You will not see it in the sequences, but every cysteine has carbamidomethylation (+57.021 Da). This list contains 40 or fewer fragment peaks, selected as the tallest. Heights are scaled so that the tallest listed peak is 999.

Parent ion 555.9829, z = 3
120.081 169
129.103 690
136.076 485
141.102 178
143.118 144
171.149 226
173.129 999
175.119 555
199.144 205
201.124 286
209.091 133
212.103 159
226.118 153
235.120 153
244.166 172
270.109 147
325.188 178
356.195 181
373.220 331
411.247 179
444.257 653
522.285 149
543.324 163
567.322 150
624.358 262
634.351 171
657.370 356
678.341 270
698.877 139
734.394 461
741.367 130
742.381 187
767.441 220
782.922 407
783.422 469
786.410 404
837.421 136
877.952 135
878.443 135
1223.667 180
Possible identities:
1. TVNKPNLLENVAPTR	confident, 99%
Molecular formula: C72H124N22O23
Calculated monoisotopic mass: 1664.9210 Da
Error: +3.5 ppm
Protein match: Pantothenate kinase (coaA, A0ABY6IAI3)
Location: 294-308
Protein's organism: Streptomyces peucetius
Fragment annotation: 175.12 y1, 373.22 y3, 444.26 y4, 543.32 y5, 657.37 y6, 786.41 y7, 1223.67 y11, 201.12 b2, 767.44 b7, 356.20 y3-17, 173.13 a2, 325.19 internal-PNL

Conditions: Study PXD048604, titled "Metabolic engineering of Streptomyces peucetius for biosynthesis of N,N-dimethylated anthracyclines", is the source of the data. Taxonomy: Streptomyces peucetius subsp. caesius. The digestion used trypsin. Fragmentation by HCD; spectra measured on Q Exactive HF.